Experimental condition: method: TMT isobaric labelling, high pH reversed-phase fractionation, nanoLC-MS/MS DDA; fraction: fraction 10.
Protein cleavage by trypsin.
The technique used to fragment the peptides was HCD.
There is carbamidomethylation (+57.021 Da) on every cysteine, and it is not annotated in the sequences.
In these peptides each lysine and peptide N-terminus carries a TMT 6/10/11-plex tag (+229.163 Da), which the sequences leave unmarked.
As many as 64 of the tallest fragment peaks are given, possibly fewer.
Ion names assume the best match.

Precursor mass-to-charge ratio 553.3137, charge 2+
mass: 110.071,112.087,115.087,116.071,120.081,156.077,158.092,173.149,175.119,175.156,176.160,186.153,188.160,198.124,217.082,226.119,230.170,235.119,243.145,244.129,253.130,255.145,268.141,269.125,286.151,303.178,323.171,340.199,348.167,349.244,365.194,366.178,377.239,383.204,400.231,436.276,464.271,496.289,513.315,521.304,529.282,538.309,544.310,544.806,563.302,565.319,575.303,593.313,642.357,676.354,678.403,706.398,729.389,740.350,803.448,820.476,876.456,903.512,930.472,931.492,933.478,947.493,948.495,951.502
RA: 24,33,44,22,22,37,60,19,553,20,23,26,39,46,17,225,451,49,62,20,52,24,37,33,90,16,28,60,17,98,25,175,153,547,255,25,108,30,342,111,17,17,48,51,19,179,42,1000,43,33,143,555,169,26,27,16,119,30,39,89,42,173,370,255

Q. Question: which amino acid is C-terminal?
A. Arginine, i.e. R.

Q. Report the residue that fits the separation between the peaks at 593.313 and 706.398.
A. That is a gap of 113.085, so it matches leucine or isoleucine (L/I) (residue mass 113.084).

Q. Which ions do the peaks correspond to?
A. 175.119 [y1], 303.178 [y2], 400.231 [y3], 513.315 [y4], 642.357 [y5], 729.389 [y6], 365.194 [y6 2+], 377.239 [b1], 464.271 [b2], 593.313 [b3], 706.398 [b4], 803.448 [b5], 158.092 [y1-NH3], 286.151 [y2-NH3], 383.204 [y3-NH3], 496.289 [y4-NH3], 575.303 [b3-H2O], 349.244 [a1], 436.276 [a2], 565.319 [a3], 678.403 [a4], 544.310 [p-H2O 2+], 544.806 [p-NH3 2+], 198.124 [int. PQ-CO], 217.082 [int. SE], 226.119 [int. PQ], 112.087 [immonium R-NH3], 120.081 [immonium F], 230.170 [tag ion]

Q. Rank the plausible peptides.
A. FSEIPQR
How sure: 99%

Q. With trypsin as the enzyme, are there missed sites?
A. There are none.

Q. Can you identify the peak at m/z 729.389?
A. m/z 729.389 represents y6, namely the last 6 residues (SEIPQR), charge 1+.

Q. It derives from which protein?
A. SWI/SNF-related matrix-associated actin-dependent regulator of chromatin subfamily D member 1 (SMARCD1, Q96GM5, Homo sapiens), residues 354 to 360; number of other genes with the same peptide: 3.

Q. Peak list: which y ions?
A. y1, y2, y3, y4, y5 and y6.